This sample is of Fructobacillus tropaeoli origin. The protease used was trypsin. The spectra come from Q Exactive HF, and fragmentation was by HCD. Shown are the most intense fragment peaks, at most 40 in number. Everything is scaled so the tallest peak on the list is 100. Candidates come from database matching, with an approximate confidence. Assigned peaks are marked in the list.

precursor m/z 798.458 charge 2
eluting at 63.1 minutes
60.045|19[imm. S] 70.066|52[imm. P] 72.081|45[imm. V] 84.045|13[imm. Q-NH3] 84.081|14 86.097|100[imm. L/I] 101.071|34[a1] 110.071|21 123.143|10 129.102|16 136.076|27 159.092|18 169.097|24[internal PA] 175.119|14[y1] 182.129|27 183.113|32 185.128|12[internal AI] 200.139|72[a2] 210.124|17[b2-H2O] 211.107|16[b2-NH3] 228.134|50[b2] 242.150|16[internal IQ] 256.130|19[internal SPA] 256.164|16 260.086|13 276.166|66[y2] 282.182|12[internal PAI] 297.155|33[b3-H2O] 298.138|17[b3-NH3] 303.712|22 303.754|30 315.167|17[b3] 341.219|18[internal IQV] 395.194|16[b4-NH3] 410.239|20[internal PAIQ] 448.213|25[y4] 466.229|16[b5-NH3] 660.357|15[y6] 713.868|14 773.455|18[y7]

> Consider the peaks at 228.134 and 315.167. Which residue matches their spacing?
Here the gap is 87.033, a match for serine (S) with its residue mass of 87.032.

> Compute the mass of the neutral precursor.
(m/z − 1.00728) × 2 = 1594.901 Da.

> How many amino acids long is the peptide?
It has 15 residues.

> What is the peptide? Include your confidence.
QVSPAIQVILVGDTR
Confidence: 99%